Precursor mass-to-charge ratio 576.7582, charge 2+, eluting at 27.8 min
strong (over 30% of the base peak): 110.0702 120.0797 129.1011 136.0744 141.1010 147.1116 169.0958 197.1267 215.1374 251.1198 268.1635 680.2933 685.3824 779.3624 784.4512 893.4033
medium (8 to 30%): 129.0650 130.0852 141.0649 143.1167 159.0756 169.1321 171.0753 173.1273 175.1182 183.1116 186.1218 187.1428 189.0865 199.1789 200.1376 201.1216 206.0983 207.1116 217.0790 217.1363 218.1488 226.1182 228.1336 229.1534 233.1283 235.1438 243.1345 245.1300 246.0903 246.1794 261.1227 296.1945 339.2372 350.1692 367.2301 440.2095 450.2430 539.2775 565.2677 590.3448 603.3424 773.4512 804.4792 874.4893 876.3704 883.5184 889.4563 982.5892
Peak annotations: 120.0797 is immonium F, 680.2933 is y6, 893.4033 is y8, 779.3624 is y7, 175.1182 is y1, 450.2430 is y4, 565.2677 is y5, 129.0650 is b2, 876.3704 is y8-NH3
Putative IDs:
* AGMNVDDFAGR 99%
Precursor mass error: -1.0 ppm
Matched intensity: 20%
Bond coverage: 7 of 10
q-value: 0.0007
Order taken from the database: A1-G2, F8-G10
Probably mixed in: APVVVPAGVDVK (2+, m/z 575.85): 147.1116 is y1, 169.0958 is b2, 246.1794 is y2, 268.1635 is b3, 367.2301 is b4, 685.3824 is y7, 784.4512 is y8, 883.5184 is y9, 982.5892 is y10

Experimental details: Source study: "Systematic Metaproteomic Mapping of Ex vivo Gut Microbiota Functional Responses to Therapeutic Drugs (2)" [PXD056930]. The protein sample was treated with trypsin for digestion. Acquired on Orbitrap Exploris 480 with HCD.